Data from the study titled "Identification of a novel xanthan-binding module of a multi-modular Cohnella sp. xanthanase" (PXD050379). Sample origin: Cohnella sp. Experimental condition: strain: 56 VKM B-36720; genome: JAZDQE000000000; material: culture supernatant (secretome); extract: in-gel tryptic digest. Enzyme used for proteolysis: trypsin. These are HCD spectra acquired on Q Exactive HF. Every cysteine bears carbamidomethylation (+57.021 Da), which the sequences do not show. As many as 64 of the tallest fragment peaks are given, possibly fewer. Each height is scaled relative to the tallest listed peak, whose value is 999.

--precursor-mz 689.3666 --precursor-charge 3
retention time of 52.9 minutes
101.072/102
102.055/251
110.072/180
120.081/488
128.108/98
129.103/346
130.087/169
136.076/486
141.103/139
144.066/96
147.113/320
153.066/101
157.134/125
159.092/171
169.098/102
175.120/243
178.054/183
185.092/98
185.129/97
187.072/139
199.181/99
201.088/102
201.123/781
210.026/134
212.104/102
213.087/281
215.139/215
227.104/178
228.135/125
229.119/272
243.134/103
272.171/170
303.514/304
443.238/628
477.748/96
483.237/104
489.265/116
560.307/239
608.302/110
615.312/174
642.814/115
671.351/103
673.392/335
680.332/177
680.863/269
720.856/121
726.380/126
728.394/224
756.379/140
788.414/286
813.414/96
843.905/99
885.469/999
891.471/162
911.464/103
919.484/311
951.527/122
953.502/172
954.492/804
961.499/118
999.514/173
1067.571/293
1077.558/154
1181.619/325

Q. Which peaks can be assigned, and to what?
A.
y1 147.113
y4 489.265
y5 560.307
y6 673.392
y7 788.414
y8 885.469
y8++ 443.238
y9 999.514
y13++ 726.380
y16++ 919.484
b2 229.119
b5 615.312
b6 728.394
b8 954.492
b8++ 477.748
b9 1067.571
b10 1181.619
y1-H2O 129.103
y1-NH3 130.087
a2 201.123
int. LA-CO 157.134
int. PD-CO 185.092
int. LA 185.129
int. AD 187.072
int. NP 212.104
int. PD 213.087
int. LT 215.139
int. PE 227.104
int. IN 228.135
int. EI 243.134
immonium Q 101.072
immonium E 102.055

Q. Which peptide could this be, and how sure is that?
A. DLTERLPEINPDLADQVK
Posterior probability: 99%

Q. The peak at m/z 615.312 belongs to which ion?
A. Peak at m/z 615.312, assigned b5: the first 5 residues (DLTER), charge 1+.